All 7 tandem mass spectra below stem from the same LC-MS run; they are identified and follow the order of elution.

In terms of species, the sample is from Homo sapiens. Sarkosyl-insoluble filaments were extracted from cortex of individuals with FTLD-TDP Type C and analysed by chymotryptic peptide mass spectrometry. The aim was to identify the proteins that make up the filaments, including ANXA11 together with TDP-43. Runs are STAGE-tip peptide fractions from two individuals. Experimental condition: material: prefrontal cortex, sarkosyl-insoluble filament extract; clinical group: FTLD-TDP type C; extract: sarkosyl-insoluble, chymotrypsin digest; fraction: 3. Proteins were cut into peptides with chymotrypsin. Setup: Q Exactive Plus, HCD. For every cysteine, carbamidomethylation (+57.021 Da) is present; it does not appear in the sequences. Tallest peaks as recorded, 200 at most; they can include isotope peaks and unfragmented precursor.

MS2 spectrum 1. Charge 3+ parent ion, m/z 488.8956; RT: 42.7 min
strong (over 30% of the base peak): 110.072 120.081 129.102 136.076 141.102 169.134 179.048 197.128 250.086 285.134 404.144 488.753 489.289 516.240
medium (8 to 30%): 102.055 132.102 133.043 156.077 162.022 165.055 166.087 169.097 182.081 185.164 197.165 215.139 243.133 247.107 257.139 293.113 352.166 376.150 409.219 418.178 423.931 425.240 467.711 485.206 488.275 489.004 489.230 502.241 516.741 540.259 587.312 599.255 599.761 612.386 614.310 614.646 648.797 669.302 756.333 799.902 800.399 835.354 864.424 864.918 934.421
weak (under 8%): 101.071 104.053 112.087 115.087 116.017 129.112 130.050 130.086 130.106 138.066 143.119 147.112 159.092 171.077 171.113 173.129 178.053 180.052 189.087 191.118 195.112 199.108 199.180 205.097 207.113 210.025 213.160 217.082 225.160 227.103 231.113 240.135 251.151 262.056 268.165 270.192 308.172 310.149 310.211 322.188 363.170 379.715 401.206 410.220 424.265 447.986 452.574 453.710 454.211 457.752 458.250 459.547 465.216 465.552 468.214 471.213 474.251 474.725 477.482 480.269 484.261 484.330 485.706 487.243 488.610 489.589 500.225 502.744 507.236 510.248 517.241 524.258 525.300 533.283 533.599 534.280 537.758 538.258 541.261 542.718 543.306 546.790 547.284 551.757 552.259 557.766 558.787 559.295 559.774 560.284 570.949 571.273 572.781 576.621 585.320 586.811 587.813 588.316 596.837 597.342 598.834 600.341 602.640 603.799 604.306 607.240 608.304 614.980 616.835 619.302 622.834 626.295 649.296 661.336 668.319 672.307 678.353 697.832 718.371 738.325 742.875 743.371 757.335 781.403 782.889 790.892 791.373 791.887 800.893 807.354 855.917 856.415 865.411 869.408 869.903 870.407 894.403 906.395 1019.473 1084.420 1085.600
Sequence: APVLDCHTAHIAC
Confidence in the match: 0.98
Modifications: only the fixed ones
Molecular formula: C61H97N19O19S2
Calculated monoisotopic mass: 1463.6650 Da
Neutral mass: 1463.665 Da
Matched peaks: 110.072 -> imm(H), 133.043 -> imm(C(cam)), 141.102 -> a2, 169.097 -> b2, 179.048 -> y1, 180.052 -> y1 13C, 250.086 -> y2, 268.165 -> b3, 310.149 -> internal-HTA, 310.211 -> internal-PVL, 322.188 -> internal-AHI, 363.170 -> y3, 425.240 -> internal-PVLD, 465.216 -> y12^3+, 465.552 -> y12^3+ 13C, 485.206 -> y8^2+, 485.706 -> y8^2+ 13C, 500.225 -> y4, 542.718 -> y9^2+, 551.757 -> b10^2+, 552.259 -> b10^2+ 13C, 571.273 -> y5, 599.255 -> y10^2+, 599.761 -> y10^2+ 13C, 608.304 -> b11^2+, 648.797 -> y11^2+, 649.296 -> y11^2+ 13C, 672.307 -> y6, 791.373 -> y7-H2O, 894.403 -> b8, 1084.420 -> y9

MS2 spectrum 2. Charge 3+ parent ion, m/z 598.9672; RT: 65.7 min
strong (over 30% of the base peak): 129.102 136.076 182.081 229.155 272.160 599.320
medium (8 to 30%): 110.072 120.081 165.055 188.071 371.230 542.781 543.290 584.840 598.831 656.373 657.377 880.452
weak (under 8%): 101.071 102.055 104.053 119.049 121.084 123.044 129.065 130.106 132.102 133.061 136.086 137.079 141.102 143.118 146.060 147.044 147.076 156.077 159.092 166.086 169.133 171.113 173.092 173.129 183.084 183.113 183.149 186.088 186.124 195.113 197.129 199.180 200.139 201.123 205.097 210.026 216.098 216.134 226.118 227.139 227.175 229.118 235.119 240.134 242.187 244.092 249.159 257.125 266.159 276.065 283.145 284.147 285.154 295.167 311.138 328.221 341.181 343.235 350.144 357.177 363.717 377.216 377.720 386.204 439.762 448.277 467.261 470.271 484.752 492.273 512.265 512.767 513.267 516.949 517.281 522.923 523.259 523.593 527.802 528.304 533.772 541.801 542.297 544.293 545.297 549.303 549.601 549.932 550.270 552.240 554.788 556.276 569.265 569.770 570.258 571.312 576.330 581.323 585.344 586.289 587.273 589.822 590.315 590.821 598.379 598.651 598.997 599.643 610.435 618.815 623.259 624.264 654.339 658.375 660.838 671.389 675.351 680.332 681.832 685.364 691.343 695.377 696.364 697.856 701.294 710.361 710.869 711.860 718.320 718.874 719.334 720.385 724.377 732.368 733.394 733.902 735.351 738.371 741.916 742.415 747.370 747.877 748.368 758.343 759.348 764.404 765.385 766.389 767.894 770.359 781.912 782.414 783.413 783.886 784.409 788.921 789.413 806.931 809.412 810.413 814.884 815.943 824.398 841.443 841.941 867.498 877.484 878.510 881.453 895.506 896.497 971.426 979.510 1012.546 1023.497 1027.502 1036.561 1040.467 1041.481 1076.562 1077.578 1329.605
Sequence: VANTSNMPVAAREASIY picked at isotope +1
Confidence in the match: 0.99
Modifications: none
Molecular formula: C76H124N22O26S
Calculated monoisotopic mass: 1792.8778 Da
Neutral mass: 1793.880 Da (M+1 peak)
Matched peaks: 102.055 -> imm(E), 104.053 -> imm(M), 136.076 -> imm(Y), 137.079 -> imm(Y) 13C, 143.118 -> a2, 171.113 -> b2, 182.081 -> y1, 183.084 -> y1 13C, 285.154 -> b3, 295.167 -> y2, 386.204 -> b4, 569.265 -> b6-H2O, 570.258 -> b6-NH3, 587.273 -> b6, 697.856 -> b14-H2O^2+, 701.294 -> b7-NH3, 718.320 -> b7, 738.371 -> y6, 809.412 -> y7, 810.413 -> y7 13C, 880.452 -> y8, 881.453 -> y8 13C, 979.510 -> y9, 1076.562 -> y10

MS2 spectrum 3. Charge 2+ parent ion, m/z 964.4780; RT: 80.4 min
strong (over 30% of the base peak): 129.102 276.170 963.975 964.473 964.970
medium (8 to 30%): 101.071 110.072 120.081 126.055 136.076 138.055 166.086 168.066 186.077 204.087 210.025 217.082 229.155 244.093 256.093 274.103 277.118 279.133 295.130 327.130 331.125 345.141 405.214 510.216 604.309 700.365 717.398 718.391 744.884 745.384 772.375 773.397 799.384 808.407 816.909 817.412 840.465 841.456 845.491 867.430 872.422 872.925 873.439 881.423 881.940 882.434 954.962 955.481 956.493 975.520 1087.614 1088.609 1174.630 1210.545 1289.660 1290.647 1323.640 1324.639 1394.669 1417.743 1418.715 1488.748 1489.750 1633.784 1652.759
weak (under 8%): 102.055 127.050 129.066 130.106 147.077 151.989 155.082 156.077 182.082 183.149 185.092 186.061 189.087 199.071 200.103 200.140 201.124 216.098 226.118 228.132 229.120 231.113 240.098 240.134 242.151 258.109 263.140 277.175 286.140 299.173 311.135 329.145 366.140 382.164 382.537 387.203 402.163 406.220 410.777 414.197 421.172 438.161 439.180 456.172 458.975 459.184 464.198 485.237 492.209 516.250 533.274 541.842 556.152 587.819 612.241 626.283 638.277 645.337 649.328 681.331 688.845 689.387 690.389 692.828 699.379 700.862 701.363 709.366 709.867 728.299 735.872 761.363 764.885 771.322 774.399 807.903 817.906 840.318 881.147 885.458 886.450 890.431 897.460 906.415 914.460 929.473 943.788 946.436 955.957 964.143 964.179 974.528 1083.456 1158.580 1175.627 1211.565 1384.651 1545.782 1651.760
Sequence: FKEQALKELSDQAGSEF picked at isotope +1
Confidence in the match: 0.99
Modifications: none
Molecular formula: C85H131N21O30
Calculated monoisotopic mass: 1925.9371 Da
Neutral mass: 1926.941 Da (M+1 peak)
Matched peaks: 101.071 -> imm(Q), 102.055 -> imm(E), 120.081 -> imm(F), 129.066 -> internal-AG, 166.086 -> y1, 189.087 -> internal-SE-CO, 199.071 -> internal-SE-H2O, 200.103 -> internal-QA, 201.124 -> internal-LS, 216.098 -> internal-AGS, 217.082 -> internal-SE, 240.098 -> internal-EQ-H2O, 244.093 -> internal-DQ, 256.093 -> internal-GSE-H2O, 258.109 -> internal-EQ, 274.103 -> internal-GSE, 276.170 -> b2, 277.118 -> y2-H2O, 277.175 -> b2 13C, 295.130 -> y2, 311.135 -> internal-EQA-H2O, 329.145 -> internal-EQA, 331.125 -> internal-SDQ, 345.141 -> internal-AGSE, 382.164 -> y3, 387.203 -> b3-H2O, 402.163 -> internal-SDQA, 405.214 -> b3, 406.220 -> b3 13C, 421.172 -> y4-H2O, 439.180 -> y4, 492.209 -> y5-H2O, 510.216 -> y5, 516.250 -> b4-NH3, 533.274 -> b4, 587.819 -> b10^2+, 604.309 -> b5, 638.277 -> y6, 645.337 -> b11^2+, 688.845 -> y13-H2O^2+, 699.379 -> b6-H2O, 700.365 -> b6-NH3, 701.363 -> b6-NH3 13C, 709.366 -> b12^2+, 709.867 -> b12^2+ 13C, 717.398 -> b6, 735.872 -> b13-H2O^2+, 744.884 -> b13^2+, 745.384 -> b13^2+ 13C, 764.885 -> b14-NH3^2+, 773.397 -> b14^2+, 807.903 -> b15-H2O^2+, 808.407 -> b15-NH3^2+, 816.909 -> b15^2+, 817.412 -> b15^2+ 13C, 817.906 -> b15^2+ 13C2, 845.491 -> b7, 872.422 -> b16-H2O^2+, 872.925 -> b16-NH3^2+, 881.423 -> b16^2+, 881.940 -> y16-NH3^2+, 890.431 -> y16^2+, 954.962 -> precursor-H2O^2+, 955.481 -> precursor-NH3^2+, 963.975 -> precursor^2+, 964.473 -> precursor^2+ 13C, 964.970 -> precursor^2+ 13C2, 974.528 -> b8, 1087.614 -> b9, 1088.609 -> b9 13C, 1174.630 -> b10, 1175.627 -> b10 13C, 1210.545 -> y11, 1289.660 -> b11, 1323.640 -> y12, 1324.639 -> y12 13C, 1394.669 -> y13, 1417.743 -> b12, 1488.748 -> b13, 1489.750 -> b13 13C, 1545.782 -> b14, 1633.784 -> y15-H2O, 1651.760 -> y15, 1652.759 -> y15 13C

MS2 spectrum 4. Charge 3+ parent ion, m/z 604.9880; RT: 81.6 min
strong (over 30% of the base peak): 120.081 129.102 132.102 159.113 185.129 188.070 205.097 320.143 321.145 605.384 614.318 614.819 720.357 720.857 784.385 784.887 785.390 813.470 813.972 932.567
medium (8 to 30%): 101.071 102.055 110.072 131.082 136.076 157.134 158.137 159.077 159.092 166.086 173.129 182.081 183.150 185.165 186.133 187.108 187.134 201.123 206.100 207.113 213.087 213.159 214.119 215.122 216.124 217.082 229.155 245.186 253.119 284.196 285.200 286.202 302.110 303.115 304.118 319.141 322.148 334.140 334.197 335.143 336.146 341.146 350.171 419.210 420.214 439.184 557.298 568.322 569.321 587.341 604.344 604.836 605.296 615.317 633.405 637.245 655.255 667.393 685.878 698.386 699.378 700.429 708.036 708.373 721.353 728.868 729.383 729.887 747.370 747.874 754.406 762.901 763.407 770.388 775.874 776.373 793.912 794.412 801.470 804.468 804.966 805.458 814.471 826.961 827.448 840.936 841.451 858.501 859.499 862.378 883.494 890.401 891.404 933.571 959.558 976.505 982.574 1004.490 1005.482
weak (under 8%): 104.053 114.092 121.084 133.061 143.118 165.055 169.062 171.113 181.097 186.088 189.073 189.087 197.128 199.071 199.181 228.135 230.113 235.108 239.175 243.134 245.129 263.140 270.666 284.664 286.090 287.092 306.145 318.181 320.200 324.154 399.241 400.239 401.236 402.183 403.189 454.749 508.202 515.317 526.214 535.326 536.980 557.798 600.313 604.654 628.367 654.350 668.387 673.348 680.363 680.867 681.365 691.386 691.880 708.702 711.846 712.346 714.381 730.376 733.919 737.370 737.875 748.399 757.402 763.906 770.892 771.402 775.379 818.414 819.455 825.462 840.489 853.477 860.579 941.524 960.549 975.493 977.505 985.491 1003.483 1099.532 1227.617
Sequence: KMGNLDNRIANPDQLL picked at isotope +1
Confidence in the match: 0.90
Modifications: none
Molecular formula: C76H130N24O25S
Calculated monoisotopic mass: 1810.9360 Da
Neutral mass: 1811.942 Da (M+1 peak)
Matched peaks: 101.071 -> imm(Q), 104.053 -> imm(M), 114.092 -> y1-H2O, 132.102 -> y1, 245.186 -> y2, 557.298 -> b10^2+, 557.798 -> b10^2+ 13C, 568.322 -> y10-H2O^2+, 604.654 -> precursor^3+, 614.318 -> b11^2+, 614.819 -> b11^2+ 13C, 615.317 -> b11^2+ 13C2, 691.386 -> y12^2+, 699.378 -> y6, 711.846 -> b13-NH3^2+, 712.346 -> b13-NH3^2+ 13C, 720.357 -> b13^2+, 720.857 -> b13^2+ 13C, 721.353 -> b13^2+ 13C2, 748.399 -> y13^2+, 775.379 -> b14-H2O^2+, 775.874 -> b14-NH3^2+, 776.373 -> b14-NH3^2+ 13C, 784.385 -> b14^2+, 784.887 -> b14^2+ 13C, 785.390 -> b14^2+ 13C2, 840.936 -> b15^2+, 883.494 -> y8, 1227.617 -> b11

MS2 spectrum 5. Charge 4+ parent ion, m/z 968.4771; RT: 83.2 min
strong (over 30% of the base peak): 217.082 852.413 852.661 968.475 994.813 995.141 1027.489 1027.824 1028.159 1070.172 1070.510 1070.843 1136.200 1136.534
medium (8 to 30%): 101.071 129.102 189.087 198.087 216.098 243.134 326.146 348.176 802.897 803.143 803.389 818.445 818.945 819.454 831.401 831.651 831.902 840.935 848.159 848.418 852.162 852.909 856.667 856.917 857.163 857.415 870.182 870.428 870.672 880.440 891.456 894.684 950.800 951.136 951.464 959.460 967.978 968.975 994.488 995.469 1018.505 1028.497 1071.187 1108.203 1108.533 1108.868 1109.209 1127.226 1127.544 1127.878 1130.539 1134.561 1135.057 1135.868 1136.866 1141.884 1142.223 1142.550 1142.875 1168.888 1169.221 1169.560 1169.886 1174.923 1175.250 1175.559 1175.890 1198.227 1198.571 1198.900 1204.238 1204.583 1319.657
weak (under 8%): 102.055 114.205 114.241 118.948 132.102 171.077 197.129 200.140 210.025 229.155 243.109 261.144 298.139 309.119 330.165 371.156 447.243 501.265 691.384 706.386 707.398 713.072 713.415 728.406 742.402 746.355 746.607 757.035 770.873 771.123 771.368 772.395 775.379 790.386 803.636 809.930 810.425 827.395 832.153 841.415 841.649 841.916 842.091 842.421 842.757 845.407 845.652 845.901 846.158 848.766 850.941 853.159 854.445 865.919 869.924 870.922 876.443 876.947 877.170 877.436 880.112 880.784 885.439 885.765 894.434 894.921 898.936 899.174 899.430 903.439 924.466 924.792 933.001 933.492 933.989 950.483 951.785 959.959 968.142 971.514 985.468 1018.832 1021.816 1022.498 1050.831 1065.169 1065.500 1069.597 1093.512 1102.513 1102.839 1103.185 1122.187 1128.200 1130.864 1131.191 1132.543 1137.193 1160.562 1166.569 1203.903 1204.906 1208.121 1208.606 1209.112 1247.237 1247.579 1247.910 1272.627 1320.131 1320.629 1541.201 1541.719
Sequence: KATAEQISSQTGNKVHAIQCDVRDPDMVQNTVSEL picked at isotope +1
Confidence in the match: 0.95
Modifications: only the fixed ones
Molecular formula: C159H265N49O59S2
Calculated monoisotopic mass: 3868.8684 Da
Neutral mass: 3869.879 Da (M+1 peak)
Matched peaks: 101.071 -> imm(Q), 102.055 -> imm(E), 132.102 -> y1, 200.140 -> b2, 243.134 -> y2-H2O, 261.144 -> y2, 330.165 -> y3-H2O, 348.176 -> y3, 447.243 -> y4, 501.265 -> b5, 742.402 -> b7, 772.395 -> b15^2+, 790.386 -> y7, 840.935 -> b16^2+, 876.443 -> b17^2+, 876.947 -> b17^2+ 13C, 880.112 -> b24^3+, 880.440 -> b24^3+ 13C, 899.430 -> b9-NH3, 924.466 -> b18-NH3^2+, 933.001 -> b18^2+, 950.800 -> b26^3+, 951.136 -> b26^3+ 13C, 951.464 -> b26^3+ 13C2, 985.468 -> y26^3+, 994.488 -> b27^3+, 1027.489 -> b28^3+, 1027.824 -> b28^3+ 13C, 1028.159 -> b28^3+ 13C2, 1028.497 -> b28^3+ 13C3, 1070.172 -> b29^3+, 1070.510 -> b29^3+ 13C, 1070.843 -> b29^3+ 13C2, 1108.203 -> b30^3+, 1108.533 -> b30^3+ 13C, 1108.868 -> b30^3+ 13C2, 1109.209 -> b30^3+ 13C3, 1134.561 -> b21^2+, 1135.057 -> b21^2+ 13C, 1141.884 -> b31^3+, 1142.223 -> b31^3+ 13C, 1142.550 -> b31^3+ 13C2, 1142.875 -> b31^3+ 13C3, 1174.923 -> b32^3+, 1175.250 -> b32^3+ 13C, 1175.559 -> b22-NH3^2+, 1203.903 -> b33^3+, 1204.238 -> b33^3+ 13C, 1204.583 -> b33^3+ 13C2, 1204.906 -> b33^3+ 13C3, 1319.657 -> b24^2+

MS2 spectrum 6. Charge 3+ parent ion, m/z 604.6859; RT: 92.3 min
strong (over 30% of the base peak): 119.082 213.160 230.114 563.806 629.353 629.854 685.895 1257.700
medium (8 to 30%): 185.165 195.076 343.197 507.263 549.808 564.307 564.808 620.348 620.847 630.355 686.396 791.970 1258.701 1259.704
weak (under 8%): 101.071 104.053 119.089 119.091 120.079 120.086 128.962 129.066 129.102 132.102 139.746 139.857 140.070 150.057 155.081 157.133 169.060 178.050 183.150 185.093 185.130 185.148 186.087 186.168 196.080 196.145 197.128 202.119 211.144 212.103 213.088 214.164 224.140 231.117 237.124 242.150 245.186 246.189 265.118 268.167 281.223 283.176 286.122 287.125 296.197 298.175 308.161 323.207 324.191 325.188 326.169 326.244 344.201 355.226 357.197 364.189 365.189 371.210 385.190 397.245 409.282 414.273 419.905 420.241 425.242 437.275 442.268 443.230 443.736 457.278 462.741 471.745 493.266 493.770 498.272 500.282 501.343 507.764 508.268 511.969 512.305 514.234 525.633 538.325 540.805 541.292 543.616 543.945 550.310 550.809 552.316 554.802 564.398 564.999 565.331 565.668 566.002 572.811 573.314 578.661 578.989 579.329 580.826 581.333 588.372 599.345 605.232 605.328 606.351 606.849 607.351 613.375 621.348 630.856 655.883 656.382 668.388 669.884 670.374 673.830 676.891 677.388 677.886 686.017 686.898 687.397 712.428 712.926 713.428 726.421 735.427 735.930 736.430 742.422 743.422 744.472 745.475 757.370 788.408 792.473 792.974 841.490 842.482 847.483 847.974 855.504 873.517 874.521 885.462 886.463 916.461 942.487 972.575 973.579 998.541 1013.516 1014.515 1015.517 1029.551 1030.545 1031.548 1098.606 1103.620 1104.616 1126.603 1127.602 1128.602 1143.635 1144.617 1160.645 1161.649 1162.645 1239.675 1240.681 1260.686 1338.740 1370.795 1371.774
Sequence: TQLVLPGMVERSKGAIL
Confidence in the match: 0.99
Modifications: none
Molecular formula: C80H142N22O23S
Calculated monoisotopic mass: 1811.0339 Da
Neutral mass: 1811.036 Da
Matched peaks: 101.071 -> imm(Q), 104.053 -> imm(M), 129.066 -> internal-GA, 132.102 -> y1, 155.081 -> internal-PG, 157.133 -> internal-AI-CO, 183.150 -> internal-LP-CO, 185.130 -> internal-AI, 185.165 -> internal-LV-CO, 186.168 -> internal-LV-CO 13C, 202.119 -> a2, 211.144 -> internal-LP, 212.103 -> b2-H2O, 213.088 -> b2-NH3, 213.160 -> internal-LV, 214.164 -> internal-LV 13C, 230.114 -> b2, 231.117 -> internal-MV, 242.150 -> internal-QL, 245.186 -> y2, 246.189 -> y2 13C, 268.167 -> internal-LPG, 286.122 -> internal-PGM, 287.125 -> internal-PGM 13C, 325.188 -> b3-H2O, 326.169 -> b3-NH3, 326.244 -> internal-LVL, 343.197 -> b3, 344.201 -> b3 13C, 385.190 -> internal-PGMV, 414.273 -> a4, 425.242 -> b4-NH3, 442.268 -> b4, 501.343 -> y5, 514.234 -> internal-PGMVE, 538.325 -> b5-NH3, 552.316 -> y10^2+, 580.826 -> y11^2+, 581.333 -> y11^2+ 13C, 588.372 -> y6, 620.348 -> y12-H2O^2+, 620.847 -> y12-H2O^2+ 13C, 621.348 -> y12-H2O^2+ 13C2, 629.353 -> y12^2+, 629.854 -> y12^2+ 13C, 630.355 -> y12^2+ 13C2, 630.856 -> y12^2+ 13C3, 676.891 -> y13-H2O^2+, 677.388 -> y13-H2O^2+ 13C, 677.886 -> y13-H2O^2+ 13C2, 685.895 -> y13^2+, 686.396 -> y13^2+ 13C, 686.898 -> y13^2+ 13C2, 687.397 -> y13^2+ 13C3, 726.421 -> y14-H2O^2+, 735.427 -> y14^2+, 735.930 -> y14^2+ 13C, 736.430 -> y14^2+ 13C2, 744.472 -> y7, 745.475 -> y7 13C, 791.970 -> y15^2+, 792.473 -> y15^2+ 13C, 792.974 -> y15^2+ 13C2, 847.483 -> y16-NH3^2+, 855.504 -> y8-H2O, 873.517 -> y8, 874.521 -> y8 13C, 972.575 -> y9, 973.579 -> y9 13C, 1103.620 -> y10, 1104.616 -> y10 13C, 1160.645 -> y11, 1161.649 -> y11 13C, 1162.645 -> y11 13C2, 1240.681 -> y12-NH3, 1257.700 -> y12, 1258.701 -> y12 13C, 1259.704 -> y12 13C2

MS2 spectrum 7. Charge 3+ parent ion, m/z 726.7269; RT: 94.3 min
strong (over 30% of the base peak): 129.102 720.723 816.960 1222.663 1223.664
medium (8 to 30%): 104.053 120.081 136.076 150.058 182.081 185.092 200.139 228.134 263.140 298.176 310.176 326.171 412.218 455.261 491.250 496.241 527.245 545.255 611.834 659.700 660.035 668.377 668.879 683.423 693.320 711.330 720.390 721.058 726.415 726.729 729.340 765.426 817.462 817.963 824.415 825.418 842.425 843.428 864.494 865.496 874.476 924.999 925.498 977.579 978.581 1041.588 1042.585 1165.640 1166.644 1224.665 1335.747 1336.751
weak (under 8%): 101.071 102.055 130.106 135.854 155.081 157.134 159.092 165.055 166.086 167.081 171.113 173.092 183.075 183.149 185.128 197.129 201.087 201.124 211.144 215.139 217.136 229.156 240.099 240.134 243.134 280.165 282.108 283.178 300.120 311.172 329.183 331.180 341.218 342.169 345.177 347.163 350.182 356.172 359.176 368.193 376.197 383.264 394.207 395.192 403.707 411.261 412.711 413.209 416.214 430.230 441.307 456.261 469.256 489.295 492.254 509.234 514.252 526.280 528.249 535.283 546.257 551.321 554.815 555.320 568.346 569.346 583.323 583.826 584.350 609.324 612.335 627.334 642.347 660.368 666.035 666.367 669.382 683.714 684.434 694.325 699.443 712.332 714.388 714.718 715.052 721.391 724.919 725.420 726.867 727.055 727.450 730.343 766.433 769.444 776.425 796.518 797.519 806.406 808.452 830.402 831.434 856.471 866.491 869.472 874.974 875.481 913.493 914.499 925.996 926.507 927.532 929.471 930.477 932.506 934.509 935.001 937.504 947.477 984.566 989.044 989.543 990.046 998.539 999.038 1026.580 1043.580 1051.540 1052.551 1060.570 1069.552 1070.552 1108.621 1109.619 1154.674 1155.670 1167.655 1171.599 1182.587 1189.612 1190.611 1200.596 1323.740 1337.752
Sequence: EAKTDPSILGGMIVRIGEKY picked at isotope +1
Confidence in the match: 0.99
Modifications: none
Molecular formula: C96H161N25O30S
Calculated monoisotopic mass: 2176.1562 Da
Neutral mass: 2177.159 Da (M+1 peak)
Matched peaks: 102.055 -> a1, 104.053 -> imm(M), 136.076 -> imm(Y), 167.081 -> internal-PS-H2O, 171.113 -> internal-LG, 173.092 -> a2, 182.081 -> y1, 183.075 -> b2-H2O, 185.092 -> internal-PS, 200.139 -> internal-AK, 201.087 -> b2, 201.124 -> internal-SI, 228.134 -> internal-LGG, 280.165 -> internal-PSI-H2O, 282.108 -> internal-DPS-H2O, 298.176 -> internal-PSI, 300.120 -> internal-DPS, 310.176 -> y2, 311.172 -> b3-H2O, 329.183 -> b3, 341.218 -> internal-ILGG, 345.177 -> internal-KTD, 356.172 -> b7-H2O^2+, 359.176 -> internal-LGGM, 411.261 -> internal-PSIL, 412.218 -> b4-H2O, 412.711 -> b8-H2O^2+, 416.214 -> internal-AKTD, 430.230 -> b4, 469.256 -> b9-H2O^2+, 489.295 -> y8^2+, 496.241 -> y4, 526.280 -> b11-H2O^2+, 527.245 -> b5-H2O, 528.249 -> b5-H2O 13C, 535.283 -> b11^2+, 545.255 -> b5, 546.257 -> b5 13C, 554.815 -> y9^2+, 555.320 -> y9^2+ 13C, 583.323 -> y10^2+, 583.826 -> y10^2+ 13C, 609.324 -> y5, 611.834 -> y11^2+, 612.335 -> y11^2+ 13C, 659.700 -> y18^3+, 660.035 -> y18^3+ 13C, 660.368 -> y18^3+ 13C2, 668.377 -> y12^2+, 668.879 -> y12^2+ 13C, 669.382 -> y12^2+ 13C2, 711.330 -> b7-H2O, 712.332 -> b7-H2O 13C, 720.390 -> precursor-H2O^3+, 720.723 -> precursor-H2O^3+ 13C, 721.058 -> precursor-H2O^3+ 13C2, 721.391 -> precursor-H2O^3+ 13C3, 724.919 -> y13^2+, 725.420 -> y13^2+ 13C, 729.340 -> b7, 730.343 -> b7 13C, 765.426 -> y6, 766.433 -> y6 13C, 808.452 -> y15-NH3^2+, 816.960 -> y15^2+, 817.462 -> y15^2+ 13C, 817.963 -> y15^2+ 13C2, 824.415 -> b8-H2O, 825.418 -> b8-H2O 13C, 842.425 -> b8, 843.428 -> b8 13C, 864.494 -> y7, 865.496 -> y7 13C, 874.476 -> y16^2+, 874.974 -> y16^2+ 13C, 875.481 -> y16^2+ 13C2, 924.999 -> y17^2+, 925.498 -> y17^2+ 13C, 925.996 -> y17^2+ 13C2, 934.509 -> b18^2+, 937.504 -> b9-H2O, 977.579 -> y8, 978.581 -> y8 13C, 989.044 -> y18^2+, 989.543 -> b19-H2O^2+, 990.046 -> b19-H2O^2+ 13C, 1051.540 -> b11-H2O, 1052.551 -> b11-H2O 13C, 1069.552 -> b11, 1070.552 -> b11 13C, 1108.621 -> y9, 1109.619 -> y9 13C, 1165.640 -> y10, 1166.644 -> y10 13C, 1167.655 -> y10 13C2, 1182.587 -> b12-H2O, 1200.596 -> b12, 1222.663 -> y11, 1223.664 -> y11 13C, 1224.665 -> y11 13C2, 1335.747 -> y12, 1336.751 -> y12 13C, 1337.752 -> y12 13C2